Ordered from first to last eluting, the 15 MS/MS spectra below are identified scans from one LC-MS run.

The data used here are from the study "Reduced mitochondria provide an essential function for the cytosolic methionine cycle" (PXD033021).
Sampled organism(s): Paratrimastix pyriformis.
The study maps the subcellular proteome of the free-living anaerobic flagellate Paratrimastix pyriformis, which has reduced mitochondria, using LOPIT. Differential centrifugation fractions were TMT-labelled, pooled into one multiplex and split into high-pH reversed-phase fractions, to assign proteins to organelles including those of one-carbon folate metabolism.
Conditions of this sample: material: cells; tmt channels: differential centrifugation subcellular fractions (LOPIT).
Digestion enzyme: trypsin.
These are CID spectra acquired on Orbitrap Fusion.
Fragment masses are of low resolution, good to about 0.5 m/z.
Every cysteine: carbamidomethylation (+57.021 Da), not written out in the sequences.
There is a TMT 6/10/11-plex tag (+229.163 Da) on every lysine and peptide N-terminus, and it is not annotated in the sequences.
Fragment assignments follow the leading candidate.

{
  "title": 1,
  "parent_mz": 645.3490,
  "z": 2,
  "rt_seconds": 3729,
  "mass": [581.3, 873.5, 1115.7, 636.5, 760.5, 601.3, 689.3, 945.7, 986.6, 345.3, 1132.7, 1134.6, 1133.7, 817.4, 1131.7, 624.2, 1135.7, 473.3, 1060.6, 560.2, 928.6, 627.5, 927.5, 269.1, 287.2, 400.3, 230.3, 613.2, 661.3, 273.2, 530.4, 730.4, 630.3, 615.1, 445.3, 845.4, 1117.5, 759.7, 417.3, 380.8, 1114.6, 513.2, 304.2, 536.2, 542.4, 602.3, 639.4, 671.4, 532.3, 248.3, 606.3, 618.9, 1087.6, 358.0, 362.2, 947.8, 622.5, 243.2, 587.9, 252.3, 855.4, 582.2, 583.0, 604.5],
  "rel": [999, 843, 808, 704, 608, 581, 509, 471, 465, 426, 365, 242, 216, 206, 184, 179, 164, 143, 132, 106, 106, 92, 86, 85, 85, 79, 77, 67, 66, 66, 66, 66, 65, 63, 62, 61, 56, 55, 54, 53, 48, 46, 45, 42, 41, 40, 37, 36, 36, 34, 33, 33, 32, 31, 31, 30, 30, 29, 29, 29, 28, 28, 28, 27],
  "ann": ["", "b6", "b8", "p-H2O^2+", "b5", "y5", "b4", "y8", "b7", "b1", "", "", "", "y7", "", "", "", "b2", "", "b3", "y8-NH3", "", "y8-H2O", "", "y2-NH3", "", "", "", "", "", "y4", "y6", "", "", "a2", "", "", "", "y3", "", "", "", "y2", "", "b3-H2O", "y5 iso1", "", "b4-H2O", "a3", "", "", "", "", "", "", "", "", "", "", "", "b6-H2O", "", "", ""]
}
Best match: DQSEALIER
Confidence in the match: high, 99%
PTMs: only the fixed ones; Matched intensity: 63%; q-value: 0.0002; Source protein: Cilia- and flagella-associated protein 61 (PAPYR_197, A0ABQ8UVQ4)

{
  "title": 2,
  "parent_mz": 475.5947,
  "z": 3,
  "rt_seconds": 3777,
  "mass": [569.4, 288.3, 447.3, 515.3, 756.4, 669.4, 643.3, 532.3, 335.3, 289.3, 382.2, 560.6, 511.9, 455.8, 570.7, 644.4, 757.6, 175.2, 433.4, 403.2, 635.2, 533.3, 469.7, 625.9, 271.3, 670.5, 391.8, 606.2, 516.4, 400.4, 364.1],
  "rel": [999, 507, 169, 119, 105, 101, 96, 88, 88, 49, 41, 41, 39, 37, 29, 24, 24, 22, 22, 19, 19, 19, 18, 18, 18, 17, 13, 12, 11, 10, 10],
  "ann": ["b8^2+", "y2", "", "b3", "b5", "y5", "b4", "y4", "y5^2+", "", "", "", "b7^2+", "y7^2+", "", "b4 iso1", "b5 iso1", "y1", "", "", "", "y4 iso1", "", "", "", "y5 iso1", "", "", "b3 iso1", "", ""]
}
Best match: VADQIHEDLR
Confidence in the match: high, 99%
PTMs: only the fixed ones; Matched intensity: 82%; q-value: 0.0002; Source protein: Glyceraldehyde-3-phosphate dehydrogenase (GAPDH3, A0SNX1)

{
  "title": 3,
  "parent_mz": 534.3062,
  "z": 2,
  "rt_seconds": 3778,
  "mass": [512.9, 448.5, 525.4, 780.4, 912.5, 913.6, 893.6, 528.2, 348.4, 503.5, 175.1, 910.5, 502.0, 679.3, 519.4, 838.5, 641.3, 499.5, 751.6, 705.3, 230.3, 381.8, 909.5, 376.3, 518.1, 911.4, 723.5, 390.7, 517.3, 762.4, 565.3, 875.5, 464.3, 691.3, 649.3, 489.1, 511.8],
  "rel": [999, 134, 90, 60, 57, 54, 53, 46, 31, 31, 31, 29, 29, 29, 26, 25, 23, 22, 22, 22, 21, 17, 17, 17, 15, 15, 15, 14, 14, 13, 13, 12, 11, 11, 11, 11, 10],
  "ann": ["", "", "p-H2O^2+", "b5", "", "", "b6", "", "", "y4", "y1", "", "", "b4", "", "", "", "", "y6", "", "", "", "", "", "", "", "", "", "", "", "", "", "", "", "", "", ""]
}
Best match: SFTNTLR
Confidence in the match: fairly high, 90%
PTMs: only the fixed ones; Matched intensity: 15%; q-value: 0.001; Source protein: Nucleolar MIF4G domain-containing protein 1 (PAPYR_12533, A0ABQ8U1R6)

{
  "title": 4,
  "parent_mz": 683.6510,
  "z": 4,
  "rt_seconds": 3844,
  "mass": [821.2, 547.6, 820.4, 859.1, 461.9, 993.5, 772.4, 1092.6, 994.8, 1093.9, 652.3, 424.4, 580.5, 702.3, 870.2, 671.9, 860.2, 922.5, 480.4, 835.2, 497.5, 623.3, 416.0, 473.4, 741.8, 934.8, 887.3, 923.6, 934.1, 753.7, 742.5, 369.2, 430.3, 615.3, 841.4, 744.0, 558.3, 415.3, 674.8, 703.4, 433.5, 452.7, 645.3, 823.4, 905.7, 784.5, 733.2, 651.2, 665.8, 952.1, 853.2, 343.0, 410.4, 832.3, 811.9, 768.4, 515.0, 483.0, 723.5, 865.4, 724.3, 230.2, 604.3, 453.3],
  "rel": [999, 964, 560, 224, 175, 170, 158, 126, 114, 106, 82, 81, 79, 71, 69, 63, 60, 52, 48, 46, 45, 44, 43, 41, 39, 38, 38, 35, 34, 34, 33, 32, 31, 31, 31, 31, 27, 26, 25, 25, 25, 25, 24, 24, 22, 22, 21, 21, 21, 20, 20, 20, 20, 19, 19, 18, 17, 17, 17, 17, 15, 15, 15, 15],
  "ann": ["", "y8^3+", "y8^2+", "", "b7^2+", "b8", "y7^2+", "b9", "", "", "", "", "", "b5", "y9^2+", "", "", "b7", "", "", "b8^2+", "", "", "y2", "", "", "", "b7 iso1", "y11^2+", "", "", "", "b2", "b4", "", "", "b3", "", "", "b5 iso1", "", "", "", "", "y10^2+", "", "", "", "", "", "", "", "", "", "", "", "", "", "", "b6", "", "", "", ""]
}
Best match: AEQGSYGAVPPKEEKPK
Confidence in the match: high, 99%
PTMs: only the fixed ones; Matched intensity: 49%; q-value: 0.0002; Source protein: Integral membrane protein (PAPYR_933, A0ABQ8UU03)

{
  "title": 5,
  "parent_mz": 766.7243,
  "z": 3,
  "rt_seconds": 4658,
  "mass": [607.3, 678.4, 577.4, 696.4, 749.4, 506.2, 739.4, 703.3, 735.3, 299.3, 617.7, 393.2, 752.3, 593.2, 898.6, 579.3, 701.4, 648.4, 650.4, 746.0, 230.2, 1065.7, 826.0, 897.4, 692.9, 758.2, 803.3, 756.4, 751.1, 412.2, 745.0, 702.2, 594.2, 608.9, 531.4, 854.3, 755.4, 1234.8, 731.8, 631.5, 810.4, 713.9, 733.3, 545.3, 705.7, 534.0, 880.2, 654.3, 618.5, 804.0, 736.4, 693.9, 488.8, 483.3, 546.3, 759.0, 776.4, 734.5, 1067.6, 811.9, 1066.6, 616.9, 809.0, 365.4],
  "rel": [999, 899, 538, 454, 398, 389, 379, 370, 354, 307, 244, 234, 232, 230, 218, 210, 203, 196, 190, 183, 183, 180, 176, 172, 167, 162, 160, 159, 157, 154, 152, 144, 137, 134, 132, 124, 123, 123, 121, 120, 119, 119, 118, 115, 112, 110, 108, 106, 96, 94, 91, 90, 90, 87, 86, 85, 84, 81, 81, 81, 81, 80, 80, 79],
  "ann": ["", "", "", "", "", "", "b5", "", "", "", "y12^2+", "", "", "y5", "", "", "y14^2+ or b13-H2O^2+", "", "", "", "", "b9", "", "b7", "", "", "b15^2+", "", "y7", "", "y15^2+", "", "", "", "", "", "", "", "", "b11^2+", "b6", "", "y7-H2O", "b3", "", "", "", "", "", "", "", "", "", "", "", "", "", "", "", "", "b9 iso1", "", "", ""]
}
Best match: DVTPPASPAPVSAQGTPM[Oxidation]SSR
Confidence in the match: fairly high, 90%
PTMs: oxidation on M18; Matched intensity: 19%; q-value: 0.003; Source protein: PH domain-containing protein (PAPYR_4931, A0ABQ8UIS6)

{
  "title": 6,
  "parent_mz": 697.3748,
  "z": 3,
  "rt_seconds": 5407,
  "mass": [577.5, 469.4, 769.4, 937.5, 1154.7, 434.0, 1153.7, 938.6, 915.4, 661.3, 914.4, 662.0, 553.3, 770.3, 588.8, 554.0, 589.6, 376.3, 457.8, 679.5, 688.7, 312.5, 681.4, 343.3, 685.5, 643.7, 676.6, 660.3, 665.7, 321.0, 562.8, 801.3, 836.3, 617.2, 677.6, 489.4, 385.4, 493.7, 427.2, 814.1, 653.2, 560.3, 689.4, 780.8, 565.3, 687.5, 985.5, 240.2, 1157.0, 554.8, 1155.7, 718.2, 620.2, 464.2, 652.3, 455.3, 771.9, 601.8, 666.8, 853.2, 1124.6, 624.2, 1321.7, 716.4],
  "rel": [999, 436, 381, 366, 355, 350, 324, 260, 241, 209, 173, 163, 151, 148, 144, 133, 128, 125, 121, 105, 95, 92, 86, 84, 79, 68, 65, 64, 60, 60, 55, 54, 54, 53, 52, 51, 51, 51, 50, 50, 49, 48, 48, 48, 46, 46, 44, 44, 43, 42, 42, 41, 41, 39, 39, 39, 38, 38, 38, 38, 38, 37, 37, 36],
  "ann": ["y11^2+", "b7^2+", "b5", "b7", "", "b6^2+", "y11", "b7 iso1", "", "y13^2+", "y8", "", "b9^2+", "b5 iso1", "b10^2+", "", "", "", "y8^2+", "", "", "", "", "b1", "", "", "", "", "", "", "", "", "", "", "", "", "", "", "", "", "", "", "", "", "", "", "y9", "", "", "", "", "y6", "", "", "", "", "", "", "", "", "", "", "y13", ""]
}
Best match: LPNSQPAPAAPVDAEVER
Confidence in the match: fairly high, 90%
PTMs: only the fixed ones; Matched intensity: 56%; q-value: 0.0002; Source protein: Uncharacterized protein (PAPYR_3203, A0ABQ8UN09)

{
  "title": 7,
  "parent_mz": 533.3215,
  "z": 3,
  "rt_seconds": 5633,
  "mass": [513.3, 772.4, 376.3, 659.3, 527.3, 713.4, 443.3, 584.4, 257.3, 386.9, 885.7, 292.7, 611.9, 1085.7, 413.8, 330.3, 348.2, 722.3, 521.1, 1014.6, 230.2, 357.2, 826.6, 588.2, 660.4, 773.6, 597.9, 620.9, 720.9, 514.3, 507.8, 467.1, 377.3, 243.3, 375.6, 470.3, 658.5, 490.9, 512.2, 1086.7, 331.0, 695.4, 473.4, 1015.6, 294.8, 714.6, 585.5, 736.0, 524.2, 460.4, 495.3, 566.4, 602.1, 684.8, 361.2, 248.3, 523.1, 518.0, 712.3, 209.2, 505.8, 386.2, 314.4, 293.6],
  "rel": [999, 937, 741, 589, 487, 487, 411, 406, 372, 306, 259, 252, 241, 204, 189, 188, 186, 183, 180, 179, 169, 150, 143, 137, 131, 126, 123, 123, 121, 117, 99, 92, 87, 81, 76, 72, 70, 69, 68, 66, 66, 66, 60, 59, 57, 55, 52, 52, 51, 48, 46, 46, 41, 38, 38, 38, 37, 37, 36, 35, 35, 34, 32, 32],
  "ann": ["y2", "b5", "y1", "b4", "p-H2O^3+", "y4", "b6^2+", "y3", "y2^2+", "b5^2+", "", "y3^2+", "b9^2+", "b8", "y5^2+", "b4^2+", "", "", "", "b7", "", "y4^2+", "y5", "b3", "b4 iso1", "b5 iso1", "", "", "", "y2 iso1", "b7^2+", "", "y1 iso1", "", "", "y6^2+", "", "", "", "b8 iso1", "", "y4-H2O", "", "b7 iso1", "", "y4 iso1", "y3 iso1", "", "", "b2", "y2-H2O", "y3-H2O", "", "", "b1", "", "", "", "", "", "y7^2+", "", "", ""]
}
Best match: MVQALIEAHK
Confidence in the match: high, 99%
PTMs: only the fixed ones; Matched intensity: 78%; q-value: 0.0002; Source protein: signal-recognition-particle GTPase (PAPYR_2106, A0ABQ8UQT5)

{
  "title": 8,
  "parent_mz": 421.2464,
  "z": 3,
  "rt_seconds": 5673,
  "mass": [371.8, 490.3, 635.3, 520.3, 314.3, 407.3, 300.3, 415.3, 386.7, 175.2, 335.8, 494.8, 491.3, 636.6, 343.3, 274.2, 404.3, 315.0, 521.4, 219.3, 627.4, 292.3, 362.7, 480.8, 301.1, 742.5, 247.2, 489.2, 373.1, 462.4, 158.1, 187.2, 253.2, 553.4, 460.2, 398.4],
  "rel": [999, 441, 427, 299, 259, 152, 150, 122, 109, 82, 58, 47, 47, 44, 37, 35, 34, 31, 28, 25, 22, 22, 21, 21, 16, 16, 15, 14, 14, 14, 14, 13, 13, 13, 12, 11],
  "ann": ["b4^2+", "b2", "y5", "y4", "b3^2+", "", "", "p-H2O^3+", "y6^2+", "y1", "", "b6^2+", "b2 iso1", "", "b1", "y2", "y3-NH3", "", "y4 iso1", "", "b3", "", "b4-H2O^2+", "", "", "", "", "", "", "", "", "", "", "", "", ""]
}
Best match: LFHDVFVR
Confidence in the match: high, 99%
PTMs: only the fixed ones; Matched intensity: 82%; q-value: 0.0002; Source protein: non-specific serine/threonine protein kinase (PAPYR_1119, A0ABQ8UTM3)

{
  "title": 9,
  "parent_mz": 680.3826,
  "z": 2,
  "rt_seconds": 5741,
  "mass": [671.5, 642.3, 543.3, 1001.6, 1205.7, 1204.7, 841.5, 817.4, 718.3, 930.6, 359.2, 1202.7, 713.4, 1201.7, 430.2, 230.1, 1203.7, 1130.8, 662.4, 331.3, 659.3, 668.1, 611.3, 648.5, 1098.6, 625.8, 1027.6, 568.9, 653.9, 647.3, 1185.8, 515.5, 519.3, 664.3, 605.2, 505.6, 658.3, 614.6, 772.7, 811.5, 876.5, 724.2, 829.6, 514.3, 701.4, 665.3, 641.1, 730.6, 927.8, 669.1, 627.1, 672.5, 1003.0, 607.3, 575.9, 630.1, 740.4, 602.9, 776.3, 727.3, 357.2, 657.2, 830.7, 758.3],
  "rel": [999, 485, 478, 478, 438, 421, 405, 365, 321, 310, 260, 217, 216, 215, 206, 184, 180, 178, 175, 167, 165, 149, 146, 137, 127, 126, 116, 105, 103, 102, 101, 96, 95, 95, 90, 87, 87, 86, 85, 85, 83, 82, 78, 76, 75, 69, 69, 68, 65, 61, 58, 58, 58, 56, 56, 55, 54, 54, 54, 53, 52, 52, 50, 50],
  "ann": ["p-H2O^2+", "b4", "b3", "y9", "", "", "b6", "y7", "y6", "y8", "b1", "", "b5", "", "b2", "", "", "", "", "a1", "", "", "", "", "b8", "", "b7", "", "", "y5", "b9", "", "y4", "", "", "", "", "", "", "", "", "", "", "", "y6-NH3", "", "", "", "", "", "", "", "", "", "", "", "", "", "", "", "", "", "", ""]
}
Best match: EALVAQWASR
Confidence in the match: high, 99%
PTMs: only the fixed ones; Matched intensity: 51%; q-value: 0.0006; Source protein: Cell envelope integrity protein TolA (PAPYR_3862, A0ABQ8US02)

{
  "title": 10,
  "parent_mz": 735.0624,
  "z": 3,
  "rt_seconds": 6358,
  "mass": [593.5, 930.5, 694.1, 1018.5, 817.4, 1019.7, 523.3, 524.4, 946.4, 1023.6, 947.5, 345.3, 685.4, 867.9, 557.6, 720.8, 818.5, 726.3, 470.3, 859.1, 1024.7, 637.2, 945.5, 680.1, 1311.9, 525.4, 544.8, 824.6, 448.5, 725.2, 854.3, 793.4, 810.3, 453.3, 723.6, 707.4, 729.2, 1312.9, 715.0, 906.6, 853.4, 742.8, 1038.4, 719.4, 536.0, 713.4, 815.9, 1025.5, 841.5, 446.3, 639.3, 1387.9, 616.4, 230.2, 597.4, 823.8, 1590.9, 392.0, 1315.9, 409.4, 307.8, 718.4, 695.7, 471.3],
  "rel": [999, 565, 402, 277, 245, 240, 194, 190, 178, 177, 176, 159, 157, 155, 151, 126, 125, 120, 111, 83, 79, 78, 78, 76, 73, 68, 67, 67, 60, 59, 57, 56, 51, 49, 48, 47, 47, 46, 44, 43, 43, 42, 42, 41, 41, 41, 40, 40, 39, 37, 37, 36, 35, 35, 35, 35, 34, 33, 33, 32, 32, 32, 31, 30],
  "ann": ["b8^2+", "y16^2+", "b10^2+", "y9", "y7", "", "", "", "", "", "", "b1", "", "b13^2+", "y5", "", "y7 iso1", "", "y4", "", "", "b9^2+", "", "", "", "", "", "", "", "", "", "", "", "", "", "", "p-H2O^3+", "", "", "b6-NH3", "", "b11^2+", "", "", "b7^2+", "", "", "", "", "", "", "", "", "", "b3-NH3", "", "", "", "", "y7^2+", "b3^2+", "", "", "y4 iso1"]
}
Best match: DLRPVIFDSNPYSPPTR
Confidence in the match: high, 99%
PTMs: only the fixed ones; Matched intensity: 52%; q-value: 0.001; Source protein: USP domain-containing protein (PAPYR_2725, A0ABQ8UNX7)

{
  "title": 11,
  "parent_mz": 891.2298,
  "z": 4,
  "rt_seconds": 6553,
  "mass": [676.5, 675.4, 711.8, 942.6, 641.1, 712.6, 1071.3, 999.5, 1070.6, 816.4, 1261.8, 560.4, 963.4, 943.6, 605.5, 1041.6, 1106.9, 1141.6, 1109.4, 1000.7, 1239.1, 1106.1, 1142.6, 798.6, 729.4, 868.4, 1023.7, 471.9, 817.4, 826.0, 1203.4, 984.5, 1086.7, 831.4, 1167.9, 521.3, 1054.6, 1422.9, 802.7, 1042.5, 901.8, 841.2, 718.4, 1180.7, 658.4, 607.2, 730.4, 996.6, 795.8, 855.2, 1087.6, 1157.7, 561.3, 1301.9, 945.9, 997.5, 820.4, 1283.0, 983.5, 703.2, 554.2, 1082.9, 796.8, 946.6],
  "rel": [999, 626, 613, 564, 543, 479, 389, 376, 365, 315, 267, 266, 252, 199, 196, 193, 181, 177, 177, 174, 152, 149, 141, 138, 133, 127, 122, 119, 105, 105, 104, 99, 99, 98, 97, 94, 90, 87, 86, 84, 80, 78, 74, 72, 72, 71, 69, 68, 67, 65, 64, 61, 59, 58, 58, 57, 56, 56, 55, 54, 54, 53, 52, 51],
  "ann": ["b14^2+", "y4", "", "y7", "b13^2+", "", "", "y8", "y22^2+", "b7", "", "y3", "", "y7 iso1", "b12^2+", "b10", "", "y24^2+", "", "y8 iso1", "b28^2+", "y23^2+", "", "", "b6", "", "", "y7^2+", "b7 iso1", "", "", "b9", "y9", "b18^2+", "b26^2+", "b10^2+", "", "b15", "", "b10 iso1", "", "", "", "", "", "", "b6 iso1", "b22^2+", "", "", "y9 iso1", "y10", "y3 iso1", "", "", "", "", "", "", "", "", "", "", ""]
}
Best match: SAAAQASPAGPAAAAPAASAATATAVAASGPAVDPSK
Confidence in the match: fairly high, 90%
PTMs: only the fixed ones; Matched intensity: 60%; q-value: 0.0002; Source protein: E3 ubiquitin-protein ligase HERC2 (PAPYR_6903, A0ABQ8UH86)

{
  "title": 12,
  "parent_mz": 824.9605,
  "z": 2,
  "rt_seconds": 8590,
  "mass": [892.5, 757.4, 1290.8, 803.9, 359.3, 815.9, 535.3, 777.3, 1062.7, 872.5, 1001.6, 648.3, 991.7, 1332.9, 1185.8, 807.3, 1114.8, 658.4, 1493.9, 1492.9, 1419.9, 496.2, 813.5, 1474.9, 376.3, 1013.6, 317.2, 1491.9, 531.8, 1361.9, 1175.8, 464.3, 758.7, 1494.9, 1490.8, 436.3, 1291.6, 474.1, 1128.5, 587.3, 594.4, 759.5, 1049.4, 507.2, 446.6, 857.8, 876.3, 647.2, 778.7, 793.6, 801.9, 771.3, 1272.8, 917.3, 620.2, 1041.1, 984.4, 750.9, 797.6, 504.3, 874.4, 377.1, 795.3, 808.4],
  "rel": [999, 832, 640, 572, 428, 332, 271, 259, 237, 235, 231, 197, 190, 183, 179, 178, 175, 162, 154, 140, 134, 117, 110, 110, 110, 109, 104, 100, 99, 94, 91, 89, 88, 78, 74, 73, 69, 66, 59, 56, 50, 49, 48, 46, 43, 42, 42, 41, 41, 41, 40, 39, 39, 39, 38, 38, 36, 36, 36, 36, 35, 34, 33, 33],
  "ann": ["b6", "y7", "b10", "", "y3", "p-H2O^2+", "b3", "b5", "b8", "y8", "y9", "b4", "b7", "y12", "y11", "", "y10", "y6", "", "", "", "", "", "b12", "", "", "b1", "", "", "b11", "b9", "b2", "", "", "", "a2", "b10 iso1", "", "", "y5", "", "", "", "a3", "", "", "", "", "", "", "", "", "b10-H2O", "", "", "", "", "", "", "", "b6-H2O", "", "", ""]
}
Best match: SFALEDVALDALR
Confidence in the match: high, 99%
PTMs: only the fixed ones; Matched intensity: 68%; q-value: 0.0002; Source protein: G domain-containing protein (PAPYR_7805, A0ABQ8UDL3)

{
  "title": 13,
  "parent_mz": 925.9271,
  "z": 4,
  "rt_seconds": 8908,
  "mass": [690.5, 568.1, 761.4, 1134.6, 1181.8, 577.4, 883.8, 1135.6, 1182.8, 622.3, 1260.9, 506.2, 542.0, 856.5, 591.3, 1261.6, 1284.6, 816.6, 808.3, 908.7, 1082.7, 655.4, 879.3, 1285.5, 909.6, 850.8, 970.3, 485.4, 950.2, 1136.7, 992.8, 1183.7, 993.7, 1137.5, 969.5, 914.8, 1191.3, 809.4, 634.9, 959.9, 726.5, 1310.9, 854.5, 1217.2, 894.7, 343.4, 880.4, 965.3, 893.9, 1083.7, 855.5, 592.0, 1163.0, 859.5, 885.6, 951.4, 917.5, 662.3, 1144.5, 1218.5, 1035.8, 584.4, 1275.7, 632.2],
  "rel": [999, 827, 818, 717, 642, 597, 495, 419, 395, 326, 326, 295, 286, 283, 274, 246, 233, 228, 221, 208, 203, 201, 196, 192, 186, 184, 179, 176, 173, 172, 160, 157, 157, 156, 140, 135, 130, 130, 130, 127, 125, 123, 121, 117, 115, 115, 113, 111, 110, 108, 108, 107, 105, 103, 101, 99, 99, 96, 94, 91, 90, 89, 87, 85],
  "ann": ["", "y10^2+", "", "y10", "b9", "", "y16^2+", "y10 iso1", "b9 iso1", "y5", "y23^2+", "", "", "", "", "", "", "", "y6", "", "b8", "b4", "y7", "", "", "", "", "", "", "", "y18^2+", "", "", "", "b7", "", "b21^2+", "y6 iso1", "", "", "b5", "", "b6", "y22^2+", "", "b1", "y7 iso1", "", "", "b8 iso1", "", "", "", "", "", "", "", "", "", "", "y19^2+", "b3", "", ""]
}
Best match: IQLAAQDLVSCDSSSMGCNGGWPSAAWSTMQR
Confidence in the match: high, 99%
PTMs: only the fixed ones; Matched intensity: 44%; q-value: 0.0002; Source protein: Cathepsin B (PAPYR_4851, A0ABQ8UJB0)

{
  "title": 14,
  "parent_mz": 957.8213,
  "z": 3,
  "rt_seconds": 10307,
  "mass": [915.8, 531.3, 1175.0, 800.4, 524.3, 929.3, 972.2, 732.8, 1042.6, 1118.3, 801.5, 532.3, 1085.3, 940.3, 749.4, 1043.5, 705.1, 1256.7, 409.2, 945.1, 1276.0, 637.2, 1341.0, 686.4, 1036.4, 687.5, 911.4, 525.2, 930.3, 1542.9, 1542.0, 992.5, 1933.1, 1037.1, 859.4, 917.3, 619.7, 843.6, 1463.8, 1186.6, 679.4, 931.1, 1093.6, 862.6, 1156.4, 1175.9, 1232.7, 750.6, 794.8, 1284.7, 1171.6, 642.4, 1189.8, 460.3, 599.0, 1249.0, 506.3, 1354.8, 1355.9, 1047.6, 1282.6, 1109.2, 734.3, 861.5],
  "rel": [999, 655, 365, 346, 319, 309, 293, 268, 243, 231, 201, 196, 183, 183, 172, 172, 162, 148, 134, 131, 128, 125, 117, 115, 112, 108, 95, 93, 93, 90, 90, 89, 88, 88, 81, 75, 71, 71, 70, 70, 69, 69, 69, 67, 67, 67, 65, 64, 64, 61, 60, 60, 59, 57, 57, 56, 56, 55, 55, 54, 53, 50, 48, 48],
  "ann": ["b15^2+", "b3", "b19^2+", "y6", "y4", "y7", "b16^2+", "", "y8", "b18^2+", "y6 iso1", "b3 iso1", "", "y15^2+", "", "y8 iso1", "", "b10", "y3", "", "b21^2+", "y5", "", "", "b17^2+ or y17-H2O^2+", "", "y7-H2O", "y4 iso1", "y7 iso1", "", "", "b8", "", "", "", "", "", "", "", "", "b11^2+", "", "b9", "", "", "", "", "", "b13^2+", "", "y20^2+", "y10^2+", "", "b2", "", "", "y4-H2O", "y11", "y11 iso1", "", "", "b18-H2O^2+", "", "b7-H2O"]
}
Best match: ETAPPGPITYTCAQLLEYLDSFR
Confidence in the match: high, 99%
PTMs: only the fixed ones; Matched intensity: 69%; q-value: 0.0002; Source protein: Enhancer of rudimentary family protein (PAPYR_3763, A0ABQ8ULH1)

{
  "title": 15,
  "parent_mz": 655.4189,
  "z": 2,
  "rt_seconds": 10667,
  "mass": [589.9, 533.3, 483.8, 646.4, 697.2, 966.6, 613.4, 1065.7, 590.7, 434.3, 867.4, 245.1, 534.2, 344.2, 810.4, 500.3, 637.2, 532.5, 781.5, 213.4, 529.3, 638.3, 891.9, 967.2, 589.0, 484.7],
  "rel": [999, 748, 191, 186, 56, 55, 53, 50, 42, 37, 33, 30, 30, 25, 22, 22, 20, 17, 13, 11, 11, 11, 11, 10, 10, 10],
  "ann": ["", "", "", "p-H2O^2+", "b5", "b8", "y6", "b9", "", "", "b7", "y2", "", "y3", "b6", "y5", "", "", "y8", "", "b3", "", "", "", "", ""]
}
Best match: IDAPALGVVLL
Confidence in the match: high, 99%
PTMs: only the fixed ones; Matched intensity: 21%; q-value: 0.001; Source protein: Glycylpeptide N-tetradecanoyltransferase (PAPYR_2788, A0ABQ8UR11)